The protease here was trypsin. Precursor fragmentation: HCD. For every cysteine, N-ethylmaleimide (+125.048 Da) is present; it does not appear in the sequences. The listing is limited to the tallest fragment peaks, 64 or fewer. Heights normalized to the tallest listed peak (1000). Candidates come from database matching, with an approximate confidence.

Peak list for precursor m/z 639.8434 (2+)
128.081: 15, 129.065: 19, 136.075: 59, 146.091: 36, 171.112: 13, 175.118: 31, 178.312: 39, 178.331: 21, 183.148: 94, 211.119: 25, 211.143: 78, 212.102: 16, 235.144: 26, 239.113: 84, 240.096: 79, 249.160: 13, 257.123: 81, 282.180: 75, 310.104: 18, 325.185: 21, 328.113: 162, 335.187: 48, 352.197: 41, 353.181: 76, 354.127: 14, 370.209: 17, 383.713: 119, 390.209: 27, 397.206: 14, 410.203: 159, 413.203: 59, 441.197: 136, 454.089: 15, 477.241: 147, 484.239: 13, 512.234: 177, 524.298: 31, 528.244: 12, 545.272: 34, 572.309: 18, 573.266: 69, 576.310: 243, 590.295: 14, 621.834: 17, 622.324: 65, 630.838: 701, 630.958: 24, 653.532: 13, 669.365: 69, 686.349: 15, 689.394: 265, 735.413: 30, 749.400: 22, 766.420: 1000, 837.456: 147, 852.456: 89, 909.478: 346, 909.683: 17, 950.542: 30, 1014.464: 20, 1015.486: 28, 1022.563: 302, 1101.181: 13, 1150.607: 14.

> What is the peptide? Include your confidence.
QQLGYIVSSGAR
Estimated confidence: 99%

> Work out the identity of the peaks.
p-H2O^2+ 630.838, y9 909.478, y10 1022.563, y7 689.394, y6 576.310, b4-NH3 410.203, y5 477.241, y8 852.456, b2-H2O 239.113, b2 257.123, b2-NH3 240.096, b3-NH3 353.181, b5-NH3 573.266, Imm-Y 136.075, b3-H2O 352.197, y1 175.118, y4 390.209, int GA 129.065, b3 370.209, b6-NH3 686.349, b5 590.295, int LG 171.112
Likely also present: DDPLAPPPNVSR (2+), giving b3 328.113, b4 441.197, b5 512.234, y6 669.365, y7 766.420, y8 837.456, y9 950.542